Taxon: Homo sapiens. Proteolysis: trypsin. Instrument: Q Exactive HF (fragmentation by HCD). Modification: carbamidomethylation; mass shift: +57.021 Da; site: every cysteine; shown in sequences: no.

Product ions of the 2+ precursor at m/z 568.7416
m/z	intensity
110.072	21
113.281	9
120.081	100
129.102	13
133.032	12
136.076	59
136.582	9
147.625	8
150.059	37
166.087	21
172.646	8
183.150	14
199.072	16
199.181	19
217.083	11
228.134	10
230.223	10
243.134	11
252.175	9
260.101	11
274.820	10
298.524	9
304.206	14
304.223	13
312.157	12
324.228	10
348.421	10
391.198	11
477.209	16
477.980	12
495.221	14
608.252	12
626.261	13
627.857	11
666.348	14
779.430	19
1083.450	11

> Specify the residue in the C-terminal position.
Methionine, symbol M.

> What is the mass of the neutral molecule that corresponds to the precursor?
1135.469 Da, calculated as (m/z − 1.00728) × 2.

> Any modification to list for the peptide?
No, none.

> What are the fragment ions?
110.07 is Imm-H, 120.08 is Imm-F, 150.06 is y1+, 243.13 is b2+, 477.21 is b4-H2O+, 495.22 is b4+, 608.25 is b5-H2O+, 626.26 is b5+

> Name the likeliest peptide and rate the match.
1) ELHDMFVDM (prob. 98%)

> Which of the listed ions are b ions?
b2, b4 and b5.